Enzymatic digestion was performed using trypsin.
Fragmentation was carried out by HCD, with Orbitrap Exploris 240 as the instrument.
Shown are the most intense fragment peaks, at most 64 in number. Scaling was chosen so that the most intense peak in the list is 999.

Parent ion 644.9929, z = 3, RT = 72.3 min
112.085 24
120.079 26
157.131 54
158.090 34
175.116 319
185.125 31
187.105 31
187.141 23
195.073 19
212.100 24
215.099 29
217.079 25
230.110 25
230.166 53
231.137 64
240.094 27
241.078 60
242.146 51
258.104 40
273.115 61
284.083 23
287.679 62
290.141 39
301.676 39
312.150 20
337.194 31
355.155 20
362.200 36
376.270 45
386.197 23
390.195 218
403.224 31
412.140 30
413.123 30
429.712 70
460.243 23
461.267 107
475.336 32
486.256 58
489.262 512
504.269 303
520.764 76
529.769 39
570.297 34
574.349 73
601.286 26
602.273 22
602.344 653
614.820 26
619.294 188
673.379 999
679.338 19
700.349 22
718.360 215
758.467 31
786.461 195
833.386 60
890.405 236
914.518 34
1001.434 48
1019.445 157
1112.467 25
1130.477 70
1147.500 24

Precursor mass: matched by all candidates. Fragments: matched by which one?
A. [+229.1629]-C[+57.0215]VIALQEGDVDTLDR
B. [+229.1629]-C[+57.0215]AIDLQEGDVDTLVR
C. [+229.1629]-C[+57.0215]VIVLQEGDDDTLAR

[+229.1629]-C[+57.0215]VIALQEGDVDTLDR (A). Series b and y, matched ions: 16 for A, 2 for B and 4 for C.

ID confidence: 0.99
Fragment annotation: 112.085 [imm. R-NH3] | 157.131 [int IA-CO] | 158.090 [y1-NH3] | 175.116 [y1] | 185.125 [int IA] | 187.105 [int DV-CO] | 215.099 [int DV] | 217.079 [int DT] | 230.110 [int QE-CO] | 230.166 [tag ion] | 240.094 [int QE-H2O] | 242.146 [int LQ] | 258.104 [int QE] | 273.115 [y2-NH3] | 290.141 [y2] | 362.200 [a1] | 386.197 [y3-NH3] | 390.195 [b1] | 403.224 [y3] | 461.267 [a2] | 486.256 [y4-H2O] | 489.262 [b2] | 504.269 [y4] | 574.349 [a3] | 601.286 [y5-H2O] | 602.273 [y5-NH3] | 602.344 [b3] | 619.294 [y5] | 673.379 [b4] | 700.349 [y6-H2O] | 718.360 [y6] | 758.467 [a5] | 786.461 [b5] | 833.386 [y7] | 890.405 [y8] | 914.518 [b6] | 1001.434 [y9-H2O] | 1019.445 [y9] | 1130.477 [y10-NH3] | 1147.500 [y10]